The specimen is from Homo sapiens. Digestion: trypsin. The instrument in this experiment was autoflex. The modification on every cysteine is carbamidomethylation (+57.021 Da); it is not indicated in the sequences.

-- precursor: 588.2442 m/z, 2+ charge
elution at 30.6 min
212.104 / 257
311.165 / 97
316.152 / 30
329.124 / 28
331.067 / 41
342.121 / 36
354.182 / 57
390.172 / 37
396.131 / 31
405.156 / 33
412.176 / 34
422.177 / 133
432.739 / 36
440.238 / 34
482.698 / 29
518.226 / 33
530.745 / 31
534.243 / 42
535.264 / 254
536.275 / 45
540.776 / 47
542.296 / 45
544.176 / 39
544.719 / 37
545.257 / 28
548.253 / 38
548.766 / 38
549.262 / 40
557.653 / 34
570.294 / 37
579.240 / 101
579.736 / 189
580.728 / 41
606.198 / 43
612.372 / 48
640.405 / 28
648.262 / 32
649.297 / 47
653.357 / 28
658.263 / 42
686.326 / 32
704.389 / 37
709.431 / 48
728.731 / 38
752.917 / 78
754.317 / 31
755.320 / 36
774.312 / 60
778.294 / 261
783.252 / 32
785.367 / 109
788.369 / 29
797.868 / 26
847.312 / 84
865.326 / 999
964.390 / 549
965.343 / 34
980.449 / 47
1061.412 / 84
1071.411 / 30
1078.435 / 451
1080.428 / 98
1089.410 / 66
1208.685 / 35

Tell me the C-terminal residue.
Arginine, written R.

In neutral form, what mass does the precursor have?
With 1.00728 as the proton mass, (m/z − 1.00728) × 2 = 1174.474 Da.

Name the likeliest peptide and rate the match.
PNVSY[Phospho]ICSR, confident, 99%

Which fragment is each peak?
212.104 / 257 b2
311.165 / 97 ?
316.152 / 30 ?
329.124 / 28 ?
331.067 / 41 internal SY[Phospho]
342.121 / 36 ?
354.182 / 57 ?
390.172 / 37 ?
396.131 / 31 ?
405.156 / 33 y3-NH3
412.176 / 34 ?
422.177 / 133 y3
432.739 / 36 ?
440.238 / 34 ?
482.698 / 29 y7++
518.226 / 33 ?
530.745 / 31 ?
534.243 / 42 ?
535.264 / 254 y4
536.275 / 45 ?
540.776 / 47 ?
542.296 / 45 ?
544.176 / 39 internal NVSY[Phospho]
544.719 / 37 ?
545.257 / 28 ?
548.253 / 38 ?
548.766 / 38 ?
549.262 / 40 ?
557.653 / 34 ?
570.294 / 37 ?
579.240 / 101 prec-H2O++
579.736 / 189 prec-NH3++
580.728 / 41 ?
606.198 / 43 ?
612.372 / 48 ?
640.405 / 28 ?
648.262 / 32 ?
649.297 / 47 ?
653.357 / 28 ?
658.263 / 42 ?
686.326 / 32 ?
704.389 / 37 ?
709.431 / 48 ?
728.731 / 38 ?
752.917 / 78 ?
754.317 / 31 b6
755.320 / 36 ?
774.312 / 60 ?
778.294 / 261 y5
783.252 / 32 ?
785.367 / 109 ?
788.369 / 29 ?
797.868 / 26 ?
847.312 / 84 y6-H2O
865.326 / 999 y6
964.390 / 549 y7
965.343 / 34 ?
980.449 / 47 ?
1061.412 / 84 y8-NH3
1071.411 / 30 ?
1078.435 / 451 y8
1080.428 / 98 ?
1089.410 / 66 ?
1208.685 / 35 ?

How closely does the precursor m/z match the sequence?
m/z (calc) = 588.2494; error = -8.8 ppm.

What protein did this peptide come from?
Glycogen synthase kinase-3 beta (GSK3B, P49841), residues 212 to 220; the same sequence is also encoded elsewhere (other genes: 1).

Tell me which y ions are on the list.
y3, y4, y5, y6, y7 and y8.